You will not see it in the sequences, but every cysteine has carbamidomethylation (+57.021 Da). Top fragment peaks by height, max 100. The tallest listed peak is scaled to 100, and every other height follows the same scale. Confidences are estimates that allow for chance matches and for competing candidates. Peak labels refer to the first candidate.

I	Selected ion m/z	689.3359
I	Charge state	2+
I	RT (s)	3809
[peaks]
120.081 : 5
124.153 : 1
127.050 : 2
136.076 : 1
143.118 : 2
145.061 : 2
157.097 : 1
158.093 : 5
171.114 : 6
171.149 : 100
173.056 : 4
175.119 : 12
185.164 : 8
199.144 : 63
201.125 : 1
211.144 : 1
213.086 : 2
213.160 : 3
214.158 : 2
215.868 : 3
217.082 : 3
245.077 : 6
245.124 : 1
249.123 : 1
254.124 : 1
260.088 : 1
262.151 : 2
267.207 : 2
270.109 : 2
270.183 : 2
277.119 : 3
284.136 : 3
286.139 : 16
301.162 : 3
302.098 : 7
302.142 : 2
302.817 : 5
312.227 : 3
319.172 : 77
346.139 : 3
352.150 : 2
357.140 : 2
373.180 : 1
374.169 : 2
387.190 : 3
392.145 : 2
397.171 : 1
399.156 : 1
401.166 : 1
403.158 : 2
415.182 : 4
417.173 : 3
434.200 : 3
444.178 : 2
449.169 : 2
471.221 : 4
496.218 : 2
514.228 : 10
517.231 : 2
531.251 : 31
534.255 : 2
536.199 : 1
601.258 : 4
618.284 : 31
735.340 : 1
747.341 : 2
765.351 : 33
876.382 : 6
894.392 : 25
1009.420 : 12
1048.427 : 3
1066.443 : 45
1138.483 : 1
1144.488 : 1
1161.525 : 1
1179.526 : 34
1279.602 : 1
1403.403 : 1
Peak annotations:
175.12: y1
262.15: y2
319.17: y3
434.20: y4
531.25: y5
618.28: y6
765.35: y7
894.39: y8
1009.42: y9
1066.44: y10
1179.53: y11
199.14: b2
312.23: b3
158.09: y1-NH3
245.12: y2-NH3
301.16: y3-H2O
302.14: y3-NH3
417.17: y4-NH3
514.23: y5-NH3
601.26: y6-NH3
747.34: y7-H2O
876.38: y8-H2O
1048.43: y10-H2O
1161.53: y11-H2O
171.15: a2
127.05: internal GS-H2O
143.12: internal LG-CO
145.06: internal GS
171.11: internal LG
173.06: internal GD
185.16: internal VL-CO
213.09: internal PD
213.16: internal VL
217.08: internal DE-CO
245.08: internal DE
249.12: internal EF-CO
260.09: internal DGS
270.11: internal PDG
270.18: internal VLG
277.12: internal EF
286.14: internal LGD
302.10: internal GDE
357.14: internal SPDG
392.15: internal DEF
415.18: internal LGDE
449.17: internal GDEF
120.08: imm. F
Best candidate: VVLGDEFSPDGSR
Estimated probability: 0.99
Runners-up: none found
Formula: C59H92N16O22 | Monoisotopic mass: 1376.6572 Da | Precursor error: +0.0 ppm | Share of listed intensity explained: 91% | Bonds covered: 11 of 12 | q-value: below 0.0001 | From protein: Phosphoribosylaminoimidazole-succinocarboxamide synthase (purC, B4EY76) | Measured neutral mass: 1376.657 Da

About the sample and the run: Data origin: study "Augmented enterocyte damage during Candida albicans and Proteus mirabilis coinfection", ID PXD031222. Organisms in this study: Candida albicans and Proteus mirabilis HI4320. The proteins underwent trypsin digestion. Mass spectrometer used: Q Exactive HF.